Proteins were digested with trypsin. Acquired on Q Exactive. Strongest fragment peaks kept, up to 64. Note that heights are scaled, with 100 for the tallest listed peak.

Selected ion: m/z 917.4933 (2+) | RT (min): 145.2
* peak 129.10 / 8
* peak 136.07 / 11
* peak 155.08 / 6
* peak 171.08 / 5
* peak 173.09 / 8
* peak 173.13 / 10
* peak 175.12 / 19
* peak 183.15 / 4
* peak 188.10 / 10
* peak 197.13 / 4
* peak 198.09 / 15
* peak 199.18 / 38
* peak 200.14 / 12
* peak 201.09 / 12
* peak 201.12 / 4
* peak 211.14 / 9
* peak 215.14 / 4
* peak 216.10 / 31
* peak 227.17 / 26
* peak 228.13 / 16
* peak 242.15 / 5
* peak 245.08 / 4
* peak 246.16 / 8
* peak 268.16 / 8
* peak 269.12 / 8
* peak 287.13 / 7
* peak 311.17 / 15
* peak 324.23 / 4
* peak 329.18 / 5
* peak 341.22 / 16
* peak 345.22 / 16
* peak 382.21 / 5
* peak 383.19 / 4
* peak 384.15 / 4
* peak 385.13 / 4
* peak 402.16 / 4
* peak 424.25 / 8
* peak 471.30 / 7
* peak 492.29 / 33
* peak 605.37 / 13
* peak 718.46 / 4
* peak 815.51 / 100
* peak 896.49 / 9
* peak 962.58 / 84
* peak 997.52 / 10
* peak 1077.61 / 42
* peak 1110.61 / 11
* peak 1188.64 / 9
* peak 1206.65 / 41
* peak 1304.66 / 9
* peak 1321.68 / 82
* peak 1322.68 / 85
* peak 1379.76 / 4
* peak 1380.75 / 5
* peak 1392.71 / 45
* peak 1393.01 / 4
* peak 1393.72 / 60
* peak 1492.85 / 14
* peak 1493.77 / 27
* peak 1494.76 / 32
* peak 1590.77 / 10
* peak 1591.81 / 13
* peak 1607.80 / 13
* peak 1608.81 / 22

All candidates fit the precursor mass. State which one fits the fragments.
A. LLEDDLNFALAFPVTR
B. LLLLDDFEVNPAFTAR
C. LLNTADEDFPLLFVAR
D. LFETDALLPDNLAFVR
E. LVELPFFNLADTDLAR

It's C: LLNTADEDFPLLFVAR. The b and y ions that match come to 3 for A, 4 for B, 15 for C, 3 for D and 2 for E.

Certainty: 99%
Peak identities: 155.08 is internal TA-H2O; 173.09 is internal TA; 175.12 is y1; 183.15 is internal PL-CO; 188.10 is internal NT-CO; 198.09 is internal NT-H2O; 199.18 is a2; 200.14 is internal LN-CO; 211.14 is internal PL; 216.10 is internal NT; 227.17 is b2; 228.13 is internal LN; 245.08 is internal DE; 246.16 is y2; 269.12 is internal NTA-H2O; 287.13 is internal NTA; 311.17 is internal LNT-H2O; 324.23 is internal PLL; 329.18 is internal LNT; 341.22 is b3; 345.22 is y3; 402.16 is internal NTAD; 424.25 is b4-H2O; 471.30 is internal FPLL; 492.29 is y4; 605.37 is y5; 718.46 is y6; 815.51 is y7; 962.58 is y8; 1077.61 is y9; 1188.64 is y10-H2O; 1206.65 is y10; 1321.68 is y11; 1322.68 is y11 M+1; 1392.71 is y12; 1393.72 is y12 M+1; 1590.77 is y14-NH3; 1607.80 is y14; 1608.81 is y14 M+1